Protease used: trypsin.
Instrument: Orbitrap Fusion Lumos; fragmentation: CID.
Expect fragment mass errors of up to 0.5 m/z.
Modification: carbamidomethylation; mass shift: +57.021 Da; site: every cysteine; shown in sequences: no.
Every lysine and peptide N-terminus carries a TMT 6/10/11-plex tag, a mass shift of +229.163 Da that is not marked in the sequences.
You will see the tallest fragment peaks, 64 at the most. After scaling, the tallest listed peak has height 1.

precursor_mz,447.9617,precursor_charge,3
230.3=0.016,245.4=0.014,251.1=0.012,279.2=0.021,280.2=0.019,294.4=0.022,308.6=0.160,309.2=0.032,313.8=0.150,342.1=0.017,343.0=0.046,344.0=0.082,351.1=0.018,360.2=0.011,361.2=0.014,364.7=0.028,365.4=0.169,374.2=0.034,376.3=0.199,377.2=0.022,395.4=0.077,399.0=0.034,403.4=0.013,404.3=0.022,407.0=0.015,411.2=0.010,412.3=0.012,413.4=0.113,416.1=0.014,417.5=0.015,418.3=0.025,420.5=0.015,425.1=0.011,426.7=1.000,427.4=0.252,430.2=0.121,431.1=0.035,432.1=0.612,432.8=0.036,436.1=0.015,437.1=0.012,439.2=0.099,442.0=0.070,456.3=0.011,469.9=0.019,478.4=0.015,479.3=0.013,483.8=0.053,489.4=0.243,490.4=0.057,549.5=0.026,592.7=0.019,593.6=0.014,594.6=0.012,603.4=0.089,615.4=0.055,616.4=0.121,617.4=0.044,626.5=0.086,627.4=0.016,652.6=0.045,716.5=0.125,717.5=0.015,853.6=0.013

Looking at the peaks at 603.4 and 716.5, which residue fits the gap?
Between the peaks lies a gap of 113.1, matching leucine or isoleucine (L/I), for which the residue mass is 113.1.

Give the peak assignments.
y1 +K 376.3 | y2 +I 489.4 | y3 +H 626.5 | y3++ 313.8 | y5++ +LL 426.7 | b2 +LM[+15.9949] 490.4 | b3 +L 603.4 | b4 +L 716.5 | b6++ +HI 483.8 | p-H2O+++ 442.0 | y1 M+1 377.2 | y3 M+1 627.4 | b4 M+1 717.5

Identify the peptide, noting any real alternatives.
- LM[+15.9949]LLHIK, 99%

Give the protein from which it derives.
1-acyl-sn-glycerol-3-phosphate acyltransferase alpha (AGPAT1, Q99943), residues 71 to 77.

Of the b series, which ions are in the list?
b2, b3, b4 and b6.

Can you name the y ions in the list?
y1, y2, y3 and y5.